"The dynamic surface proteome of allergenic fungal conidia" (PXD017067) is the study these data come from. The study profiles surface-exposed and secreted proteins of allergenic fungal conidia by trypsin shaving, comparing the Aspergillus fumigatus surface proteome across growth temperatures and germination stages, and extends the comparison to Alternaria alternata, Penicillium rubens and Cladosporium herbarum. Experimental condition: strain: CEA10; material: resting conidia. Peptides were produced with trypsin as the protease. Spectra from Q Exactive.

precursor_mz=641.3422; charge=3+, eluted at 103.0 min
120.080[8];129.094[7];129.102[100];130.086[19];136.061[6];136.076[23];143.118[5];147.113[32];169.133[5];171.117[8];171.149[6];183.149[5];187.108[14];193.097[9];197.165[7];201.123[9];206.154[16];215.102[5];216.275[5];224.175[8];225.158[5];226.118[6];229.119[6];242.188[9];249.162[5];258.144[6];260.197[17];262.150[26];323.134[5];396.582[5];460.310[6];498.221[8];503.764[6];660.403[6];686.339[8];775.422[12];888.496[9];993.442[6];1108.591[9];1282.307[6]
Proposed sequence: KLDVDDKGYLDEATVIK
Estimated probability: 99%
Modified residues: none; Molecular formula: C85H140N20O30; Error: +0.2 ppm; Explained intensity: 57%; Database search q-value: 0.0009; Source protein: Fimbrin (AFUA_2G07420, Q4X275); Measured neutral mass: 1921.005 Da
Ion assignments:
147.113 → y1
260.197 → y2
460.310 → y4
660.403 → y6
775.422 → y7
888.496 → y8
1108.591 → y10
242.188 → b2
686.339 → b6
129.102 → y1-H2O
130.086 → y1-NH3
224.175 → b2-H2O
225.158 → b2-NH3
136.076 → imm(Y)